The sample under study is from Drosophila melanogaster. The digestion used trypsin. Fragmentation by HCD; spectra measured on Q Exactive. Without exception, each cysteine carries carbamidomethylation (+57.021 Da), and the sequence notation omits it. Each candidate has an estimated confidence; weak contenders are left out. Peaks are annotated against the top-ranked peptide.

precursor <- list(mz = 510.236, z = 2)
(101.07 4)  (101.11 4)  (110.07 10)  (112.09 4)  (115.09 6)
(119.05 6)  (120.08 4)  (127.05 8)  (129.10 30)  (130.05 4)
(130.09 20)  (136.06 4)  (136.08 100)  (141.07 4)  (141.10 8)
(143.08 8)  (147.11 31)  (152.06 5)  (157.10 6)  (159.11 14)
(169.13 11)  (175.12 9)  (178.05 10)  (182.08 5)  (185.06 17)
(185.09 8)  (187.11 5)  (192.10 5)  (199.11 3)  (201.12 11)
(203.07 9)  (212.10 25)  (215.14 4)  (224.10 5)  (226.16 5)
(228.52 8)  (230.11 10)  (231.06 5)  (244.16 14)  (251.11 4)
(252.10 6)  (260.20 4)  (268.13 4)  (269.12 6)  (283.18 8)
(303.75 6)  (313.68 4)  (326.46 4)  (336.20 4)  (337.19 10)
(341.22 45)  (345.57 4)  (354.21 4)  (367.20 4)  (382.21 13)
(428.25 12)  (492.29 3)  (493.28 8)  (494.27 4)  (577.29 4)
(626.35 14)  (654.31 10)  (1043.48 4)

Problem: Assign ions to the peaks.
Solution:
147.11	y1
244.16	y2
341.22	y3
428.25	y4
626.35	y6
313.68	y6^2
231.06	b2
129.10	y1-H2O
130.09	y1-NH3
226.16	y2-H2O
203.07	a2
101.11	immonium K
136.08	immonium Y

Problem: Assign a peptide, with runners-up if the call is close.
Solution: DDYPTSPPK, probability 99%

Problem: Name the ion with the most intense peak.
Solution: The peak at m/z 136.08 is immonium Y: the immonium ion of tyrosine.

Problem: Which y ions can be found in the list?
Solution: y1, y2, y3, y4 and y6.